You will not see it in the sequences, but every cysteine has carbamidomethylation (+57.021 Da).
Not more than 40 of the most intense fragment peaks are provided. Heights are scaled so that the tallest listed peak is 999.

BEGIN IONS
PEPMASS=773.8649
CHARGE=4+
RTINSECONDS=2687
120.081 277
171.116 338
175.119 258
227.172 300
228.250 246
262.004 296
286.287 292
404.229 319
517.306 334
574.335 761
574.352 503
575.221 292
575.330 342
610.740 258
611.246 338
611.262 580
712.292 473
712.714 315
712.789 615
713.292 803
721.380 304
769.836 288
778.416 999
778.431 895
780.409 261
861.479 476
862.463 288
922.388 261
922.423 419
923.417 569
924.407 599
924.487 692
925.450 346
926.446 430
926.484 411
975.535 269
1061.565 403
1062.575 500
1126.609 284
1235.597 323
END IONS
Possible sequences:
1. DSDGHGTHTASTAAGGLVNM[+15.9949]ASLM[+15.9949]GFGLGTAR [strong]
PTMs: oxidation on M20 and oxidation on M24; Bond coverage: 7 of 31; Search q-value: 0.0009; Residues the ladder does not order: D1-G16, L17-L23, G25-F26, G29-A31
Assignments:
120.081 → imm F
175.119 → y1
404.229 → y4
517.306 → y5
574.335 → y6
575.221 → b12-H2O^2+
575.330 → y6 isotope
610.740 → b13-H2O^2+
611.246 → b13-H2O^2+ isotope
712.292 → b16^2+
712.789 → b16^2+ isotope
713.292 → b16^2+ 2nd isotope
778.416 → y8
925.450 → y9
1061.565 → y11-CH4SO
1062.575 → y11-CH4SO isotope

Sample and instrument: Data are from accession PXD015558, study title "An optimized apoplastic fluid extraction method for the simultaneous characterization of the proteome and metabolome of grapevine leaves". Species sampled: Vitis vinifera. The study optimises a vacuum-infiltration-centrifugation method to extract apoplastic fluid from grapevine leaves for simultaneous proteome and metabolome profiling. Two cultivars, Trincadeira and Regent, were sampled from clonal plants. Proteins were fractionated by 1D gel and digested in-gel. Sample details: material: leaf apoplastic fluid; extract: apoplastic proteins, methanol/ammonium acetate precipitated, in-gel trypsin digest. Proteins were subjected to digestion with trypsin. MS used: TripleTOF 6600.